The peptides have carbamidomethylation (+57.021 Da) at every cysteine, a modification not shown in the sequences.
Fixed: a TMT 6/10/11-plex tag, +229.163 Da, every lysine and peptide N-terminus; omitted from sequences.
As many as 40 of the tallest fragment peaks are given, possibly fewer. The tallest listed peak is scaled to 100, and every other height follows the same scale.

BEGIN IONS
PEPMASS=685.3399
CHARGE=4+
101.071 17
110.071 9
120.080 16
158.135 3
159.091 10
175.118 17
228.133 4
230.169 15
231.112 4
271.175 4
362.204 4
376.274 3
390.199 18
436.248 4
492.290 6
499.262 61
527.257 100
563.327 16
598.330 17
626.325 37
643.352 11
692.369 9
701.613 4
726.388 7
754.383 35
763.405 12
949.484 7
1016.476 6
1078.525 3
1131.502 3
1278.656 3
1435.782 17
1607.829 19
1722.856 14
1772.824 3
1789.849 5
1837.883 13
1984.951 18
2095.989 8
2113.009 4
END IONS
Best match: CHVQFDDGDKEWAEAGFIR
Estimated confidence: 99%
Lower-ranked matches: none found
Modifications: only the fixed ones
Molecular formula: C116[13C]8H182N30[15N]2O36S
Calculated mass: 2737.3324 Da
Precursor mass error: -0.7 ppm
Explained intensity: 94%
Cleavages seen: 15 of 18
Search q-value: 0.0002
Protein match: Tudor domain-containing protein (NEMVEDRAFT_v1g247841, A7SWQ8)
Observed mass: 2737.330 Da
Stretches of unproven order: G8-D9, G16-I18
Peak identities: 175.118 [y1], 492.290 [y4], 563.327 [y5], 692.369 [y6], 763.405 [y7], 949.484 [y8], 1078.525 [y9], 1435.782 [y10], 1607.829 [y12], 1722.856 [y13], 1837.883 [y14], 1984.951 [y15], 2113.009 [y16], 390.199 [b1], 527.257 [b2], 626.325 [b3], 754.383 [b4], 1016.476 [b6], 1131.502 [b7], 1789.849 [b11], 271.175 [y2-NH3], 2095.989 [y16-NH3], 1772.824 [b11-NH3], 362.204 [a1], 499.262 [a2], 598.330 [a3], 726.388 [a4], 228.133 [internal-VQ], 101.071 [imm Q], 110.071 [imm H], 120.080 [imm F], 159.091 [imm W], 230.169 [intact tag]

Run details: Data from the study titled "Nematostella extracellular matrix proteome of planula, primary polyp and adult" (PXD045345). Organism: Nematostella vectensis. Sample details: material: decellularized mesoglea (extracellular matrix). Digestion enzyme: trypsin. Measured on Q Exactive.